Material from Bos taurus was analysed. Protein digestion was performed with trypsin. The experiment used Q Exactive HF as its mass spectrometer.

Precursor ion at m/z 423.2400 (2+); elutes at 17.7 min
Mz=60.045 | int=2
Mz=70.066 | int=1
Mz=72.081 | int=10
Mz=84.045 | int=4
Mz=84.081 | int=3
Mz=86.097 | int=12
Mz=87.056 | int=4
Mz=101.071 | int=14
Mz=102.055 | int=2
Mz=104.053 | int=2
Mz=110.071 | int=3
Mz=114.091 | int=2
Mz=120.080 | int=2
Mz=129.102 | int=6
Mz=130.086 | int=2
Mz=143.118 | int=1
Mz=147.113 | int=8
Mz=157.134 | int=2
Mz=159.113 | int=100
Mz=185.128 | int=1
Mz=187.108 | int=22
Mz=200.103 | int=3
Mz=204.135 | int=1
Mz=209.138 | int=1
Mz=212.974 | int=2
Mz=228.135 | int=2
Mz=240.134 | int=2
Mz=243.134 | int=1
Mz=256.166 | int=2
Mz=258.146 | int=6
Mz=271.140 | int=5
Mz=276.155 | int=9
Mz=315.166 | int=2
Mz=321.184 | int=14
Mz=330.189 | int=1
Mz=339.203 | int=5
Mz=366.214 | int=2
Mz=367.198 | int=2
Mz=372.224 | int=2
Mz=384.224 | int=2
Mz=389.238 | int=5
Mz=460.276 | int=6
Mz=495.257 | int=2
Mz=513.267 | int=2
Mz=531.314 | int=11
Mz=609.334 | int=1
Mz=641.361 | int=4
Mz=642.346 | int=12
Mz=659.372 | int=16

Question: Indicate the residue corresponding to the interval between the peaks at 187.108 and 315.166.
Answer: The match is glutamine (Q): gap 128.058, residue mass 128.059.

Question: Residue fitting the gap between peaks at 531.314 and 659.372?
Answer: The two peaks differ by 128.058; this matches glutamine (Q), residue mass 128.059.

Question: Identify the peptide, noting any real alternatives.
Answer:
1. SVQAAIEK: secure, 99%

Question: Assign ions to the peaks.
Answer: a1 (60.05), immonium V (72.08), immonium E-H2O (84.05), immonium K-NH3 (84.08), immonium L/I (86.10), immonium Q (101.07), immonium E (102.06), y1-H2O (129.10), y1-NH3 (130.09), y1 (147.11), int AI-CO (157.13), a2 (159.11), int AI (185.13), b2 (187.11), int QA (200.10), int VQ (228.14), int IE (243.13), int AAI (256.17), y2-H2O (258.15), int QAA (271.14), y2 (276.16), b3 (315.17), y6-H2O 2+ (321.18), y6 2+ (330.19), int QAAI (384.22), y3 (389.24), y4 (460.28), y5 (531.31), y6-H2O (641.36), y6-NH3 (642.35), y6 (659.37)

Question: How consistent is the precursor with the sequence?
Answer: Since the calculated m/z is 423.2400, the error works out to 0.0 ppm.

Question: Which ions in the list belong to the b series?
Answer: b2 and b3.